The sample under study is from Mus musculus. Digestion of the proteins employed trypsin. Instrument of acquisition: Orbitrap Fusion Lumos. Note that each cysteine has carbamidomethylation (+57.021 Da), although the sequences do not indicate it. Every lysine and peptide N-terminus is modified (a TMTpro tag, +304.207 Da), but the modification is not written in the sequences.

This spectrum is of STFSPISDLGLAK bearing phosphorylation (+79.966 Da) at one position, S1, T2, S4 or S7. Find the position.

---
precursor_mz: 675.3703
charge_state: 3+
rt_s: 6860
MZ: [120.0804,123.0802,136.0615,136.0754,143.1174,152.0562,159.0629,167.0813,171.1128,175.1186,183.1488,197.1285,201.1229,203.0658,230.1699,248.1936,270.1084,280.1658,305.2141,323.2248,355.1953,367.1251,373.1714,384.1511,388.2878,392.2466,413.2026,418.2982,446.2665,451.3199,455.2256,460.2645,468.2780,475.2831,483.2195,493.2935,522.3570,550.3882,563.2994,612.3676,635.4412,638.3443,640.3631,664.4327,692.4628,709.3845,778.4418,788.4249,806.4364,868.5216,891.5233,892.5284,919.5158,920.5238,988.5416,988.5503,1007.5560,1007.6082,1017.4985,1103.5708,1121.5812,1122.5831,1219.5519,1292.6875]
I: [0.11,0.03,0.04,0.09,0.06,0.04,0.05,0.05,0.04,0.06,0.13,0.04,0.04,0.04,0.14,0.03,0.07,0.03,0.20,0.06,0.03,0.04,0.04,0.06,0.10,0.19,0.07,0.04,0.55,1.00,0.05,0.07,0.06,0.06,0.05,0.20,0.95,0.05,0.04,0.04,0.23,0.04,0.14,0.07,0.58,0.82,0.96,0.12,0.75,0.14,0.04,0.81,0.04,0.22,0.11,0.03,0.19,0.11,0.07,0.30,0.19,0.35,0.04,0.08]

For b2 at 493.2935 and b3 at 640.3631, S4 gives a match and placement on T2 gives none. The observation of b1 at 392.2466, b2 at 493.2935 and b3 at 640.3631 is consistent with S4 and inconsistent with S1. The ion evidence from y7 at 1007.6082 and b6 at 1017.4985 matches a modified S4 and not a modification on S7. The modification sits at S4, so the peptide is STFS(+79.97)PISDLGLAK.

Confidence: high
Fragment ions:
- 451.3199: y1
- 522.3570: y2
- 635.4412: y3
- 692.4628: y4
- 1007.6082: y7
- 392.2466: b1
- 493.2935: b2
- 640.3631: b3
- 1017.4985: b6
- 1219.5519: b8
- 475.2831: b2-18
- 709.3845: b4-98
- 806.4364: b5-98
- 919.5158: b6-98
- 1121.5812: b8-98
- 612.3676: a3
- 143.1174: internal LG-28
- 171.1128: internal LG
- 201.1229: internal IS
- 203.0658: internal SD
- 373.1714: internal SDLG
- 413.2026: internal PISD
- 120.0804: imm(F)
- 305.2141: cleaved tag